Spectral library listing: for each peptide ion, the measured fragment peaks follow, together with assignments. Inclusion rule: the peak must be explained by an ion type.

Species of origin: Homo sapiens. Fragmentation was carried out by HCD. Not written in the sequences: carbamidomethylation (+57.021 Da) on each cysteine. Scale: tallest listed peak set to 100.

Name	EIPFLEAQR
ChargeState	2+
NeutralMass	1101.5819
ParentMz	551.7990
mz | abundance | label
120.08 | 4 | Imm-F
175.12 | 7 | y1+
215.14 | 62 | a2+
217.13 | 54 | internal PF-CO
225.12 | 3 | b2-H2O+
243.13 | 11 | b2+
245.13 | 39 | internal PF
286.15 | 3 | y2-NH3+
303.18 | 3 | y2+
322.18 | 4 | b3-H2O+
358.21 | 7 | internal IPF
374.22 | 18 | y3+
430.74 | 97 | y7++
487.25 | 6 | b4+
503.26 | 39 | y4+
616.34 | 98 | y5+
746.38 | 1 | y6-NH3+
763.41 | 64 | y6+
843.43 | 4 | y7-NH3+
860.46 | 100 | y7+
Conf.: 0.99

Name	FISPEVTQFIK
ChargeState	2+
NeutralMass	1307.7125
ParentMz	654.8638
mz | abundance | label
120.08 | 44 | Imm-F
129.10 | 7 | y1-H2O+
130.09 | 4 | y1-NH3+
147.11 | 10 | y1+
157.10 | 7 | internal SP-CO
185.09 | 8 | internal SP
199.11 | 4 | internal PE-CO
201.12 | 6 | internal IS
227.10 | 8 | internal PE
233.17 | 100 | a2+
260.20 | 4 | y2+
261.16 | 38 | b2+
314.13 | 9 | internal SPE
326.17 | 5 | internal PEV
348.19 | 15 | b3+
377.18 | 4 | internal TQF
407.27 | 5 | y3+
413.20 | 4 | internal SPEV
481.27 | 48 | y8++
515.79 | 4 | y9-H2O++
524.79 | 15 | y9++
535.33 | 6 | y4+
555.28 | 4 | internal PEVTQ
636.37 | 22 | y5+
702.35 | 8 | internal PEVTQF
735.44 | 21 | y6+
864.48 | 19 | y7+
902.46 | 5 | b8+
961.54 | 49 | y8+
1048.57 | 69 | y9+
Conf.: 0.99

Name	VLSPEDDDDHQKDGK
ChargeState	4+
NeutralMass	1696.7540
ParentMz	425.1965
mz | abundance | label
185.09 | 36 | internal SP
185.16 | 100 | a2+
186.12 | 29 | y2-H2O+
199.11 | 15 | internal PE-CO
201.12 | 12 | internal LS
204.13 | 99 | y2+
213.16 | 70 | b2+
227.10 | 33 | internal PE
300.19 | 15 | b3+
319.16 | 12 | y3+
356.69 | 28 | y6++
397.24 | 11 | b4+
414.20 | 35 | y7++
447.26 | 25 | y4+
457.15 | 11 | internal PEDD
466.86 | 70 | y12+++
471.72 | 31 | y8++
509.25 | 28 | internal DHQK
529.23 | 32 | y9++
575.31 | 33 | y5+
577.74 | 34 | y10-H2O++
586.75 | 65 | y10++
642.25 | 67 | y11-H2O++
651.26 | 42 | y11++
699.79 | 36 | y12++
712.37 | 12 | y6+
Conf.: 0.99

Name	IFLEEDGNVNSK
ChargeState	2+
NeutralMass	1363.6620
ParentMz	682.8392
mz | abundance | label
120.08 | 51 | Imm-F
129.10 | 16 | y1-H2O+
130.09 | 6 | y1-NH3+
147.11 | 10 | y1+
215.14 | 14 | internal LE-CO
233.16 | 100 | a2+
234.14 | 8 | y2+
243.13 | 17 | internal LE
261.16 | 84 | b2+
331.16 | 4 | y3-NH3+
348.19 | 18 | y3+
372.17 | 3 | internal LEE
374.24 | 9 | b3+
390.20 | 4 | internal FLE
447.26 | 8 | y4+
561.30 | 3 | y5+
618.32 | 19 | y6+
733.35 | 19 | y7+
844.38 | 7 | y8-H2O+
862.39 | 31 | y8+
973.42 | 7 | y9-H2O+
991.43 | 37 | y9+
1087.49 | 4 | y10-NH3+
1104.52 | 41 | y10+
1251.58 | 6 | y11+
Conf.: 0.99

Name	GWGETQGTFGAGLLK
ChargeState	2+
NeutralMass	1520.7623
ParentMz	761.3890
mz | abundance | label
120.08 | 24 | Imm-F
129.10 | 29 | y1-H2O+
130.09 | 16 | y1-NH3+
147.11 | 30 | y1+
159.09 | 22 | Imm-W
187.07 | 18 | internal GE
216.11 | 60 | a2+
230.11 | 16 | internal TQ
244.11 | 80 | b2+
260.20 | 29 | y2+
288.12 | 19 | internal GET
301.13 | 40 | b3+
402.18 | 14 | a4+
430.17 | 14 | b4+
430.30 | 26 | y4+
558.36 | 39 | y6+
705.42 | 31 | y7+
863.50 | 100 | y9+
974.53 | 18 | y10-NH3+
991.55 | 25 | y10+
1092.61 | 62 | y11+
1278.67 | 42 | y13+
Conf.: 0.99

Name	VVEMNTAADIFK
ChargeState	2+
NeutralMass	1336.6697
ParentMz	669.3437
mz | abundance | label
102.06 | 7 | Imm-E
120.08 | 8 | Imm-F
129.10 | 14 | y1-H2O+
147.11 | 14 | y1+
171.15 | 100 | a2+
173.09 | 7 | internal TA
199.14 | 62 | b2+
201.12 | 13 | internal VE-CO
229.12 | 12 | internal VE
294.18 | 12 | y2+
300.16 | 8 | internal ADI
328.19 | 23 | b3+
407.27 | 8 | y3+
522.29 | 9 | y4+
593.33 | 12 | y5+
664.37 | 16 | y6+
765.41 | 13 | y7+
879.46 | 26 | y8+
1010.49 | 20 | y9+
1121.52 | 7 | y10-H2O+
1139.54 | 35 | y10+
Conf.: 0.99